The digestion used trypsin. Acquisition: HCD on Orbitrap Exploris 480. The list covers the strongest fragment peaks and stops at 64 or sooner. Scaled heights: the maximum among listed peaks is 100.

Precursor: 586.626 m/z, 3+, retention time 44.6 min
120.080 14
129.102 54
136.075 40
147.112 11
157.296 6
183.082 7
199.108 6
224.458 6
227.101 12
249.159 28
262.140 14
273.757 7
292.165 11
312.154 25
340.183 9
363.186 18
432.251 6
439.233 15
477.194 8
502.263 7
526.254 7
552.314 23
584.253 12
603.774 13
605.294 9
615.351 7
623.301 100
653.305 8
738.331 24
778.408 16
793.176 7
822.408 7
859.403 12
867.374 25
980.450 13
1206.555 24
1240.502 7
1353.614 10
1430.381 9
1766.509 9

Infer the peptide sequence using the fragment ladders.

For precursor m/z 586.626 and charge 3+: neutral mass 1756.856 Da.

Series: y; read from: C-terminus; start: water plus a proton (19.018):
y1 147.112: +128.094 = K
y2 262.140: +115.028 = D
y3 363.186: +101.046 = T
y4 526.254: +163.068 = Y
y5 623.301: +97.047 = P
y6 738.331: +115.030 = D
y7 867.374: +129.043 = E
y8 980.450: +113.076 = L/I
y10 1206.555: +226.105 = a gap that fits E + P (order open)
y11 1353.614: +147.059 = F
Delta (MH+ - last y): 404.25 = an unassigned stretch

From the N-terminus, the b series, with one proton (1.007) as its origin:
b 552.314: +551.307 = an unassigned stretch
b 778.408: +226.094 = a gap that fits E + P (order open)

Together the steps give <404.25>F<226.094>LEDPYTDK, with each open stretch written as its mass. I and L are not distinguished.

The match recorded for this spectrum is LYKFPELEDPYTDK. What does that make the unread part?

- LYK: calculated 404.242, observed 404.25
- PE: calculated 226.095, observed 226.094
Its calculated mass is 1756.856 Da, and the precursor gives 1756.856.

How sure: very strong, 99%
Peak assignments:
| m/z | ion |
|---|---|
| 623.301 | y5 |
| 129.102 | y1-H2O |
| 136.075 | imm Y |
| 249.159 | a2 |
| 312.154 | y5²⁺ |
| 867.374 | y7 |
| 738.331 | y6 |
| 1206.555 | y10 |
| 552.314 | b4 |
| 363.186 | y3 |
| 778.408 | b6 |
| 439.233 | internal-YKF |
| 120.080 | imm F |
| 262.140 | y2 |
| 603.774 | y10²⁺ |
| 980.450 | y8 |
| 584.253 | internal-PELED |
| 227.101 | internal-PE |
| 292.165 | internal-YK |
| 147.112 | y1 |
| 1353.614 | y11 |
| 605.294 | y5-H2O |
| 340.183 | internal-PEL |
| 477.194 | internal-DPYT |
| 526.254 | y4 |
| 502.263 | b8-NH3²⁺ |
| 199.108 | internal-PE-CO |